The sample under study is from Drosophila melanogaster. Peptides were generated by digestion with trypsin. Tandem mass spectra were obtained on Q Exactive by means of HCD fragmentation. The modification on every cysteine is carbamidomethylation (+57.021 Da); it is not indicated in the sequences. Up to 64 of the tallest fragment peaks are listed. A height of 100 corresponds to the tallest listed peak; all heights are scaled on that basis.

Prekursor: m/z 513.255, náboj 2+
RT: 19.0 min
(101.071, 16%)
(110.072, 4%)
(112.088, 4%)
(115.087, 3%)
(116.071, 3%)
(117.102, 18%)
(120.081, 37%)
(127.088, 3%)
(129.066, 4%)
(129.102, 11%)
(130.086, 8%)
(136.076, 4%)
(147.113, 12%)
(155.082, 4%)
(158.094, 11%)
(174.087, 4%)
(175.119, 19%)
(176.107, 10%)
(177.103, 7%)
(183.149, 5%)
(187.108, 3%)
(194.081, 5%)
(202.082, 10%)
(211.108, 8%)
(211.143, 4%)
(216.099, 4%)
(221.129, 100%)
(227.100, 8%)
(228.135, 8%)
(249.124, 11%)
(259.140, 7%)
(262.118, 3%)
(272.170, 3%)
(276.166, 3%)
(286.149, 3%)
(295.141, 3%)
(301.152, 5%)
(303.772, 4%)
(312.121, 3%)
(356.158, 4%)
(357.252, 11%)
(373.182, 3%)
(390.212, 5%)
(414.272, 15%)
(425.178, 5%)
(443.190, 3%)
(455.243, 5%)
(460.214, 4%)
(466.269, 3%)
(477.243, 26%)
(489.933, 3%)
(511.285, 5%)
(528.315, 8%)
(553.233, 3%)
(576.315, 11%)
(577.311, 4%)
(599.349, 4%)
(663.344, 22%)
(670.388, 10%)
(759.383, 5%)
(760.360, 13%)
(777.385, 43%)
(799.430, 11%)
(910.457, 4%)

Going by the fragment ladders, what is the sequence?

Converting the precursor at m/z 513.255 (2+) to neutral mass gives 1024.495 Da.

y ladder, starting at 19.018 for water plus a proton, read from the C-terminus:
y1 175.119: +156.101 = R
y2 276.166: +101.047 = T
y3 390.212: +114.046 = N
y4 477.243: +87.031 = S
y5 576.315: +99.072 = V
y6 663.344: +87.029 = S
y7 777.385: +114.041 = N
How far from the last y ion to MH+? 248.12 = perhaps F + T (order unknown)

Partial sequence: [248.12 Da]NSVSNTR.

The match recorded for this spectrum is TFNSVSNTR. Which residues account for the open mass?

248.12 = TF (calculated 248.116)
Whole peptide: calculated 1024.494 Da, measured 1024.495.

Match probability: 99%
Assigned peaks: 175.119 [y1 +R], 276.166 [y2 +T], 390.212 [y3 +N], 477.243 [y4 +S], 576.315 [y5 +V], 663.344 [y6 +S], 777.385 [y7 +N], 249.124 [b2 +TF], 158.094 [y1-NH3], 259.140 [y2-NH3], 373.182 [y3-NH3], 460.214 [y4-NH3], 759.383 [y7-H2O], 760.360 [y7-NH3], 221.129 [a2], 174.087 [NS-CO internal], 187.108 [SV internal], 202.082 [NS internal], 216.099 [NT internal], 262.118 [FN internal], 301.152 [NSV internal], 112.088 [imm R-NH3], 120.081 [imm F]
Apparently also in the isolation window: VQEAANGPLK/2 at m/z 513.78, with 147.113 [y1], 228.135 [b2], 357.252 [y3], 414.272 [y4], 528.315 [y5], 599.349 [y6], 670.388 [y7], 799.430 [y8]